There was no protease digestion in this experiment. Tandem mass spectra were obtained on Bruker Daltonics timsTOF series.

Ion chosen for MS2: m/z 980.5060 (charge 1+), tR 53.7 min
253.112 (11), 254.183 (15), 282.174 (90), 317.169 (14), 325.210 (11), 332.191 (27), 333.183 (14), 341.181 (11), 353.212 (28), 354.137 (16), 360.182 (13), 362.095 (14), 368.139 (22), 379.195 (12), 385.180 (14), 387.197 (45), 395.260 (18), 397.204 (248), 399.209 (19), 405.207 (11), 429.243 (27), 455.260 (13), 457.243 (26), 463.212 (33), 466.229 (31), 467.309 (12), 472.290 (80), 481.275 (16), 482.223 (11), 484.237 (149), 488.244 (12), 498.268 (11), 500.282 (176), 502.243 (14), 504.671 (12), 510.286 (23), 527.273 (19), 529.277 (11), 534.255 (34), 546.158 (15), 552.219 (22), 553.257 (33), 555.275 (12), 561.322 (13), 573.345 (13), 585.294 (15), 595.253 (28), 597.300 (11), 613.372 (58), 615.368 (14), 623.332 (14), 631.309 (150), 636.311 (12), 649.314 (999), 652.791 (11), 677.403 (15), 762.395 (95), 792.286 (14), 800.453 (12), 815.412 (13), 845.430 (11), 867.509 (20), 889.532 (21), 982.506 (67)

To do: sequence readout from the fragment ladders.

The precursor at m/z 980.5060 with charge 1+ has a neutral mass of 979.499 Da.

y series read C-terminus first; origin at water plus a proton (19.018):
y2 253.112: +234.094 = possibly A + Y, or F + S, or H + P
y3 368.139: +115.027 = D
y ion 649.314: +281.175 = a gap, left open
y ion 762.395: +113.081 = L/I
Delta mass, final y ion to intact peptide (MH+): 218.11 = possibly A + F

b series, N-terminal end first, starting from the mass of a proton (1.007):
b ion 332.191: +331.184 = a gap, left open
b ion 429.243: +97.052 = P
b ion 500.282: +71.039 = A
b ion 613.372: +113.090 = L/I
b ion 815.412: +202.040 = possibly D + S
Beyond the last b ion, up to the whole peptide (MH+, less water): 147.08 = F

Joining the ladders at b 815.412 and y 253.112: 87.01 = S

Partial sequence: {218.11}LPALDSF. I and L are not distinguished.

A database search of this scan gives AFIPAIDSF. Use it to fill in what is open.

AF accounts for the 218.11 gap (calc. 218.106).
The peptide's calculated mass is 979.501 Da.

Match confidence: confident, 99%
Ions assigned:
ion	m/z
y6	649.314
internal-PAID	397.204
b5	500.282
y6-18	631.309
internal-PAIDS	484.237
y7	762.395
internal-IPA	282.174
a5	472.290
b6	613.372
y5-18	534.255
y4-18	463.212
b4	429.243
b3	332.191
y3	368.139
internal-IPAI	395.260
b8	815.412
y2	253.112